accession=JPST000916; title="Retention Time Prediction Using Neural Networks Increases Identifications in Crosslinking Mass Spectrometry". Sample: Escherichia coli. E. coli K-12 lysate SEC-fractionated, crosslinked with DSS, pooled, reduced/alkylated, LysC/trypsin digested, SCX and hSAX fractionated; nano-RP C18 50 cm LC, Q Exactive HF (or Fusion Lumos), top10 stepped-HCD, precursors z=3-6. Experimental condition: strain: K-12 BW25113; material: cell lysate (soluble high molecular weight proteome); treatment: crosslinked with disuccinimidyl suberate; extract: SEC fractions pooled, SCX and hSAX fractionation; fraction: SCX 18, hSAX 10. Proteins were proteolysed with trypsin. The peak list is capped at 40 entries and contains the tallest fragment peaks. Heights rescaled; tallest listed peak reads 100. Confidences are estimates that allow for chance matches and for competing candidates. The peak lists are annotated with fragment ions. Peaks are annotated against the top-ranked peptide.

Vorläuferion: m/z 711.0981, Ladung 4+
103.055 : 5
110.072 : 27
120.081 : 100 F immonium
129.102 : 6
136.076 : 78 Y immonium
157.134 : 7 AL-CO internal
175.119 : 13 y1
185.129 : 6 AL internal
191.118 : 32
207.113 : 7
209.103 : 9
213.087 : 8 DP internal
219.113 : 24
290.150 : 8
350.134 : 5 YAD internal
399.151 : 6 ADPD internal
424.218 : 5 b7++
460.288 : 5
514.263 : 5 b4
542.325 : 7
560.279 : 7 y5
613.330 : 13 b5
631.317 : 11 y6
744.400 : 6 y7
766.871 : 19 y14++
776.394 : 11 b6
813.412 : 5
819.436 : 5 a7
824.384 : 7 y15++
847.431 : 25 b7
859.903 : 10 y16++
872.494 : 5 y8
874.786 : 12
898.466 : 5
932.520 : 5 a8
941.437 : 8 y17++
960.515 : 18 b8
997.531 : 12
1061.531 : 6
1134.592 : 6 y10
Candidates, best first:
#1 RLDEVYALYADPDADFDKLAAEQGR (99%)
PTMs: none | Formula: C125H189N33O43 | Calculated monoisotopic mass: 2840.3617 Da | Mass error: +0.6 ppm | Matched intensity: 69% | Backbone bonds with an ion: 14 of 24 | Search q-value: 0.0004 | Source protein: Energy-dependent translational throttle protein EttA (ettA, P0A9W4) | Position in protein: 103-127 | Protein's organism: Escherichia coli | Neutral mass: 2840.363 Da